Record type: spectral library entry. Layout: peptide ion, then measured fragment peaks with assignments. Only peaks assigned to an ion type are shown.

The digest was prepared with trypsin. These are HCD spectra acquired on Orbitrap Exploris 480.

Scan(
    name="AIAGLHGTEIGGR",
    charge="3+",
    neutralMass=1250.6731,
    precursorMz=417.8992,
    mass_to_charge=[102.055,110.072,112.087,143.118,157.134,158.093,171.113,175.119,185.129,195.088,223.156,242.151,251.151,272.136,289.163,308.172,379.210,402.247,404.708,413.713,470.255,498.766,525.279,531.290,534.285,590.827,632.338,671.349,689.360,826.419],
    intensity=[2,44,2,7,100,4,4,9,21,6,2,3,2,3,8,2,10,8,9,54,4,13,9,5,65,3,12,4,69,15],
    assignment=["immonium E","immonium H","immonium R-NH3","int(GL-CO)","a2+","y1-NH3+","int(GL)","y1+","b2+","int(HG)","int(LH-CO)","int(IAG)","int(LH)","y3-NH3+","y3+","int(GLH)","int(AGLH)","y4+","y8-H2O++","y8++","y9++","y10++","y11-H2O++","y5+","y11++","y12++","y6+","y7-H2O+","y7+","y8+"]
)
Reliability: almost certain, 99%